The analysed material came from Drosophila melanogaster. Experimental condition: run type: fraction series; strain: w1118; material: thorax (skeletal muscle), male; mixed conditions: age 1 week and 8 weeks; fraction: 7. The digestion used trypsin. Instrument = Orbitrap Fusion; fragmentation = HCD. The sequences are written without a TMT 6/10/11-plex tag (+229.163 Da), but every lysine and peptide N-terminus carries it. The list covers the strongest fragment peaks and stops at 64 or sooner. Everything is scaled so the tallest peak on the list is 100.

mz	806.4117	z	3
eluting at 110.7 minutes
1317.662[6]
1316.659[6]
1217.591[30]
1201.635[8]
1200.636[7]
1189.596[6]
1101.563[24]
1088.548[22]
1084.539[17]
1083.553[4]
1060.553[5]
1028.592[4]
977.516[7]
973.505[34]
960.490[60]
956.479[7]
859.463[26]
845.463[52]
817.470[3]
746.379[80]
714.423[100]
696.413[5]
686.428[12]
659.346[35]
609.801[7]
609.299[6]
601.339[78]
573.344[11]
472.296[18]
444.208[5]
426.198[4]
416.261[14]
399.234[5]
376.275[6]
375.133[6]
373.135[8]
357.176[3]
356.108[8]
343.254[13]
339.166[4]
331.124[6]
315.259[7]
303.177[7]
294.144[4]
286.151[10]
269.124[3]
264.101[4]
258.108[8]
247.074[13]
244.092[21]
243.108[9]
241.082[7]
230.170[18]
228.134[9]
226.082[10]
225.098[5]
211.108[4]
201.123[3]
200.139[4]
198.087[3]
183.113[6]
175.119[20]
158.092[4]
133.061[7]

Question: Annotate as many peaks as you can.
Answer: y1 +R 175.119 | y2 +Q 303.177 | y3 +L 416.261 | y6 +GGE 659.346 | y7 +S 746.379 | y8 +L 859.463 | y9 +N 973.505 | y10 +Q 1101.563 | y11 +V 1200.636 | b1 +I 343.254 | b2 +E 472.296 | b3 +E 601.339 | b4 +I 714.423 | b5 +M 845.463 | b6 +D 960.490 | b7 +Q 1088.548 | b8 +E 1217.591 | b9 +V 1316.659 | y1-NH3 158.092 | y2-NH3 286.151 | y3-NH3 399.234 | y9-NH3 956.479 | y10-H2O 1083.553 | y10-NH3 1084.539 | b4-H2O 696.413 | a1 315.259 | a3 573.344 | a4 686.428 | a5 817.470 | a7 1060.553 | a8 1189.596 | internal LS-H2O 183.113 | internal VQ-CO 200.139 | internal LS 201.123 | internal VQ 228.134 | internal QN 243.108 | internal DQ 244.092 | internal MD 247.074 | internal QE 258.108 | internal SGGE 331.124 | internal QEV-H2O 339.166 | internal QEV 357.176 | internal DQE 373.135 | internal MDQ 375.133 | intact tag 230.170 | y11 isotope 1201.635 | b9 isotope 1317.662

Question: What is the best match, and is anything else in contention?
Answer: IEEIMDQEVQNLSGGELQR, very high

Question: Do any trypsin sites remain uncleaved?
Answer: Zero.

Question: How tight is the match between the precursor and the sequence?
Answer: Against the calculated m/z of 806.4108, the error is +1.1 ppm.

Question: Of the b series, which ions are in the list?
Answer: b1, b2, b3, b4, b5, b6, b7, b8 and b9.

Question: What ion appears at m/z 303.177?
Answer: The peak at m/z 303.177 comes from y2, that is, the last 2 residues (QR), charge 1+.